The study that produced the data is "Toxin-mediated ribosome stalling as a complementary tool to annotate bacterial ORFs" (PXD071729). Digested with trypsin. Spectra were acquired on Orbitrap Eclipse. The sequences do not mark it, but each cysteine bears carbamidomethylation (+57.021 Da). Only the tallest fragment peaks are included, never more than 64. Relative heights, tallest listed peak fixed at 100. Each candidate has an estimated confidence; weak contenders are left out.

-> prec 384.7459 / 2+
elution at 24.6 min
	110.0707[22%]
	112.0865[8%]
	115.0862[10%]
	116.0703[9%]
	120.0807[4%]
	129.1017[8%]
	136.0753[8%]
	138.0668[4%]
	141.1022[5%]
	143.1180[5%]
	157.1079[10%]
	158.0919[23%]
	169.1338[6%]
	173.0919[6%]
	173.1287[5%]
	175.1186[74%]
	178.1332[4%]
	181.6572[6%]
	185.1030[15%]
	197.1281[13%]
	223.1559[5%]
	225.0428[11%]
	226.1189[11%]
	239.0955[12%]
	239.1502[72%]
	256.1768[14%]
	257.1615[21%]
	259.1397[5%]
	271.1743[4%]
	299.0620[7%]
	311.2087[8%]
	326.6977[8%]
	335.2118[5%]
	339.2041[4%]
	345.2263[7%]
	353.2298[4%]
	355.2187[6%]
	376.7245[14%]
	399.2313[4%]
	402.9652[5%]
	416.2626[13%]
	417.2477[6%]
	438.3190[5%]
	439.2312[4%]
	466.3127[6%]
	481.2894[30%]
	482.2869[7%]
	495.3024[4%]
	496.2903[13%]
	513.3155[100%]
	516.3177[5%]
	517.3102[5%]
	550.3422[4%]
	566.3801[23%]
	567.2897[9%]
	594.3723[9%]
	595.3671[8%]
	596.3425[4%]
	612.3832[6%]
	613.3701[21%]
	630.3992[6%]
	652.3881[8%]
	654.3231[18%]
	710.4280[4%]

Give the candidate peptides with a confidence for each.
VRPAGLR
ID confidence: high, 99%

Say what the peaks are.
112.0865 → Imm-R-NH3
157.1079 → y1-H2O
158.0919 → y1-NH3
175.1186 → y1
226.1189 → internal PAG
239.1502 → b2-NH3
256.1768 → b2
257.1615 → y5++
271.1743 → y2-NH3
326.6977 → y6-NH3++
335.2118 → y6++
339.2041 → internal PAGL
345.2263 → y3
353.2298 → b3
399.2313 → y4-NH3
416.2626 → y4
481.2894 → b5
496.2903 → y5-NH3
513.3155 → y5
566.3801 → a6
594.3723 → b6
652.3881 → y6-NH3

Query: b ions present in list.
b2, b3, b5 and b6.

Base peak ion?
m/z 513.3155 is assigned as y5, that is, the last 5 residues (PAGLR), charge 1+.

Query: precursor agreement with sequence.
The m/z calculates to 384.7456, so the error is +0.8 ppm.